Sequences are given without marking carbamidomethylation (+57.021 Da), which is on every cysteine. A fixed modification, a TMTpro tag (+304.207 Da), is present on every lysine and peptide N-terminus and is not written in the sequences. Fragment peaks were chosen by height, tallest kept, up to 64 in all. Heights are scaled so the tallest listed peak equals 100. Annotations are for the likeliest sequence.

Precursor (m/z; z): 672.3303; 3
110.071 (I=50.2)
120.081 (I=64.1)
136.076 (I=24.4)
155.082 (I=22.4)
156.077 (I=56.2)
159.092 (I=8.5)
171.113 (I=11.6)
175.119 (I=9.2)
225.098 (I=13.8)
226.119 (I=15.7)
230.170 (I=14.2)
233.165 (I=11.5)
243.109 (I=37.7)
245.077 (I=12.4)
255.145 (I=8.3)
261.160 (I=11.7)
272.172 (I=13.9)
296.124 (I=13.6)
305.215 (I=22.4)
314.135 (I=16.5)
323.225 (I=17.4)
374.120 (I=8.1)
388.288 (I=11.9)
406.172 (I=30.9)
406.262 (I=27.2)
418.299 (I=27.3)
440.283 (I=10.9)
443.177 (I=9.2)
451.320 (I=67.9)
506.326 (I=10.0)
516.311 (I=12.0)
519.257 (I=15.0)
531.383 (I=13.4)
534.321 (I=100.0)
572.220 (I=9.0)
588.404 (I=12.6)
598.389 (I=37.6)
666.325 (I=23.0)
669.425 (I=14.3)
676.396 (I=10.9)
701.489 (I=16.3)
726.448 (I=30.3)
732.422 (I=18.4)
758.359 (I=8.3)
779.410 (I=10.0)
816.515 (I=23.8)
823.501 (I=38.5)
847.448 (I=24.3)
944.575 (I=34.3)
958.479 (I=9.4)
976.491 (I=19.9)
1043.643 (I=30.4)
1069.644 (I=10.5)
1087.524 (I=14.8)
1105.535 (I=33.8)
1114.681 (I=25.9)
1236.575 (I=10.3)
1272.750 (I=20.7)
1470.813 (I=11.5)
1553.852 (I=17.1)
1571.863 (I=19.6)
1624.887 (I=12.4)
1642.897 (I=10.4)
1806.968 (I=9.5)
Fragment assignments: 156.077 [y1 +H], 243.109 [y2 +S], 406.172 [y3 +Y], 519.257 [y4 +I], 666.325 [y5 +F], 779.410 [y6 +L], 406.262 [b1 +T], 534.321 [b2 +Q], 732.422 [b4 +PT], 847.448 [b5 +D], 976.491 [b6 +E], 1105.535 [b7 +E], 1236.575 [b8 +M], 225.098 [y2-H2O], 516.311 [b2-H2O], 958.479 [b6-H2O], 1087.524 [b7-H2O], 506.326 [a2], 226.119 [int(QP)], 233.165 [int(LF-CO)], 245.077 [int(DE)], 261.160 [int(LF)], 296.124 [int(PTD-H2O)], 314.135 [int(PTD)], 374.120 [int(DEE)], 443.177 [int(PTDE)], 572.220 [int(PTDEE)], 110.071 [imm. H], 120.081 [imm. F], 136.076 [imm. Y], 305.215 [whole tag]
Rank 1: TQPTDEEMLFIYSH
Estimated probability: 99%
Mass error: +0.6 ppm | Matched intensity: 54% | Protein: Acyl-CoA-binding protein (Dbi, P11030) | Neutral mass: 2013.969 Da | Residues the ladder does not order: P3-T4

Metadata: Derived from Rattus norvegicus. Recorded for this sample: material: hippocampus; time: young adult (8 weeks old at start); tmt mix: ethanol gavage and water gavage rats; fraction: 14. Digestion protease: trypsin. Spectra from Q Exactive HF.